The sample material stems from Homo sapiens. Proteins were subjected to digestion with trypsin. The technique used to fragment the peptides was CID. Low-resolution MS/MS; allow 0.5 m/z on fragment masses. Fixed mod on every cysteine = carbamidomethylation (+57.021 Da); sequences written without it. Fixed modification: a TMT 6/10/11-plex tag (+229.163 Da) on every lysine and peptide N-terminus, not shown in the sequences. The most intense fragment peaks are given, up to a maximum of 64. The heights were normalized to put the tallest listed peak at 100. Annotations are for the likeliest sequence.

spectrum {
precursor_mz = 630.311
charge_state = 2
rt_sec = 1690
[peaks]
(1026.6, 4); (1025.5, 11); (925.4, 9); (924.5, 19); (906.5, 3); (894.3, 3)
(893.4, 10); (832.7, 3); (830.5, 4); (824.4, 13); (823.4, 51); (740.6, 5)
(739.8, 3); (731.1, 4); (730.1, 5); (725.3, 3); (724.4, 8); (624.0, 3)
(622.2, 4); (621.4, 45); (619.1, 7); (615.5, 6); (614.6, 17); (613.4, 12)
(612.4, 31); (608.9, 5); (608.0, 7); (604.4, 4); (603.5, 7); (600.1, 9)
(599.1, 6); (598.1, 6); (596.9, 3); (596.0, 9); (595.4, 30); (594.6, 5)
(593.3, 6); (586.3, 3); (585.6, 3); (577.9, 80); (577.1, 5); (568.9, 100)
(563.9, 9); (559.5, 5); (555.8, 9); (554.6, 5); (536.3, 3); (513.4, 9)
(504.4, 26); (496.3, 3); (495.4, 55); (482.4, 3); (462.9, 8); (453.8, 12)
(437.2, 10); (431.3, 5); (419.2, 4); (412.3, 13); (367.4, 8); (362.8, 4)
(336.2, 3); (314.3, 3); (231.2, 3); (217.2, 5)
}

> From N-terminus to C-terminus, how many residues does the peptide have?
Number of residues: 9.

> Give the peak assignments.
y3: 336.2
b1: 367.4
b5++: 412.3
y4-H2O: 419.2
y4: 437.2
b7++: 513.4
y5: 536.3
b8-H2O++: 568.9
b8++: 577.9
b3: 593.3
precursor-H2O++: 621.4
b4: 724.4
b4 isotope: 725.3
b5: 823.4
b5 isotope: 824.4
y8: 893.4
y8 isotope: 894.3
b6-H2O: 906.5
b6: 924.5
b6 isotope: 925.4
b7: 1025.5
b7 isotope: 1026.6

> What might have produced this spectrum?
{"HPEMVTTES": "very strong"}

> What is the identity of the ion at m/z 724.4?
Peak m/z 724.4 -> b4: the first 4 residues (HPEM), charge 1+.